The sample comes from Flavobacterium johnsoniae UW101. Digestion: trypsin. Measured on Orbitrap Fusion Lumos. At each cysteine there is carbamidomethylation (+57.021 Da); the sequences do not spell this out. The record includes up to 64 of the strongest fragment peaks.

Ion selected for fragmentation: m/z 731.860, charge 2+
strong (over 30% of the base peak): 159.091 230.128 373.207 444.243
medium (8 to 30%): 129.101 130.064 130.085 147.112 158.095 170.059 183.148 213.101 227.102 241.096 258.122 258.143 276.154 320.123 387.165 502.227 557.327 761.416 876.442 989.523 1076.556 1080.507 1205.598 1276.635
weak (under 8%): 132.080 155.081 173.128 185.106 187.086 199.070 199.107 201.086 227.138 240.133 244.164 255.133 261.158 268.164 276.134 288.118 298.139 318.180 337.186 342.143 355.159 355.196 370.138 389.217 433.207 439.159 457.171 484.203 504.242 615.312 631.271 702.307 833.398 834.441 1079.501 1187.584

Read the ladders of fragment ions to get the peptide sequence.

Charge 2+ and m/z 731.860 put the neutral mass of the precursor at 1461.705 Da.

In the y series, reading runs from the C-terminus and begins at water plus a proton (19.018):
y1 147.112: +128.094 = K
y2 276.154: +129.042 = E
y3 373.207: +97.053 = P
y4 444.243: +71.036 = A
y5 557.327: +113.084 = L/I
y7 761.416: +204.089 = possibly F + G
y8 876.442: +115.026 = D
y9 989.523: +113.081 = L/I
y10 1076.556: +87.033 = S
y11 1205.598: +129.042 = E
y12 1276.635: +71.037 = A
The whole peptide (MH+) lies 186.08 above the last y ion, matching W

Stepping through the b ions from the N-terminus, beginning from a proton (1.007):
b2 258.122: +257.115 = possibly A + W, or E + Q
b3 387.165: +129.043 = E
b? 702.307: +315.142 = unidentified residues

Result: WAESLD[204.089]LAPEK, incomplete where a mass is shown. I and L are not distinguished.

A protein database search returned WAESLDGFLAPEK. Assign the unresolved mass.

204.089 Da is GF, whose residues add up to 204.090.
Peptide mass: 1461.714 Da (calculated).

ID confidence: firm
Matched peaks: 147.11 y1, 276.15 y2, 373.21 y3, 444.24 y4, 557.33 y5, 761.42 y7, 876.44 y8, 989.52 y9, 1076.56 y10, 1205.60 y11, 1276.64 y12, 258.12 b2, 387.17 b3, 702.31 b6, 129.10 y1-18, 130.09 y1-17, 258.14 y2-18, 355.20 y3-18, 230.13 a2, 199.11 int PE-28, 201.09 int AE, 227.10 int PE, 261.16 int FL, 288.12 int AES, 298.14 int APE, 318.18 int GFL, 320.12 int DGF, 389.22 int GFLA, 433.21 int LDGF, 159.09 W immonium